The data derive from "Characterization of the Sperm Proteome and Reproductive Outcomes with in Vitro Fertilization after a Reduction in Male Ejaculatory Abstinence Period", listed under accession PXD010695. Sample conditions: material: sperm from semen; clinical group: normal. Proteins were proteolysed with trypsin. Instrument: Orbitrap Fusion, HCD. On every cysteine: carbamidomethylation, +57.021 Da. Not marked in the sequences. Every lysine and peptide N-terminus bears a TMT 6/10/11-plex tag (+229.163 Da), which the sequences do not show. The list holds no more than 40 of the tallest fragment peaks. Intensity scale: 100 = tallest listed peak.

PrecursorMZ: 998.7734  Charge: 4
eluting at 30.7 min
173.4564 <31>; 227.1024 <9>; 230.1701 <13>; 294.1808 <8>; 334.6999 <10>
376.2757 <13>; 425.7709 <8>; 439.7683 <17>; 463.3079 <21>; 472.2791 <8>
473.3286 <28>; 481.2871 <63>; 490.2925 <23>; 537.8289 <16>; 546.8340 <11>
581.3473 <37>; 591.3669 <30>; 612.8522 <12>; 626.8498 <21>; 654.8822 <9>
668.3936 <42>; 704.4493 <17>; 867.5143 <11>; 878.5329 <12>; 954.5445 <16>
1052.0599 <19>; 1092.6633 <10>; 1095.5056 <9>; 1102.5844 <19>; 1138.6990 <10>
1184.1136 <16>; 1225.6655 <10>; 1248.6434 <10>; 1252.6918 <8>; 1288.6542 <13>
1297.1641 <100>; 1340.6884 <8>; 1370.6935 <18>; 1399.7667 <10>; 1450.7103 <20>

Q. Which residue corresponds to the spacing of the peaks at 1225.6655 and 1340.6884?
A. The match is aspartate (D): gap 115.0229, residue mass 115.0269.

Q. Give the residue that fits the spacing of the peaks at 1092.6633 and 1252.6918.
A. Difference 160.0285, in line with cysteine (C) with carbamidomethylation (residue mass 160.0306).

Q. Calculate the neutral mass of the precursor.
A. That works out to 3991.064 Da: (m/z − 1.00728) × 4.

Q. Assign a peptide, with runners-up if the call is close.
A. ITHSPLTICFPEYTGANKYDEAASYIQSK
Posterior probability: 99%
Also possible: none

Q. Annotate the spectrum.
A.
227.1024 → internal PE
230.1701 → cleaved tag
334.6999 → b4(2+)
376.2757 → y1
439.7683 → b6(2+)
463.3079 → y2
481.2871 → b7-H2O(2+)
490.2925 → b7(2+)
537.8289 → b8-H2O(2+)
546.8340 → b8(2+)
591.3669 → y3
626.8498 → b9(2+)
668.3936 → b4
704.4493 → y4
867.5143 → y5
878.5329 → b6
954.5445 → y6
1052.0599 → y15(2+)
1092.6633 → b8
1102.5844 → y16(2+)
1184.1136 → y17(2+)
1225.6655 → y9
1248.6434 → y18(2+)
1252.6918 → b9
1288.6542 → y19-NH3(2+)
1297.1641 → y19(2+)
1340.6884 → y10
1370.6935 → y20(2+)
1399.7667 → b10
1450.7103 → y21(2+)

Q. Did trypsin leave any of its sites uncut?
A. n = 1; after K18.

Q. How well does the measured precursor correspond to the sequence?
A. m/z (calc) = 998.7734; error = 0.0 ppm.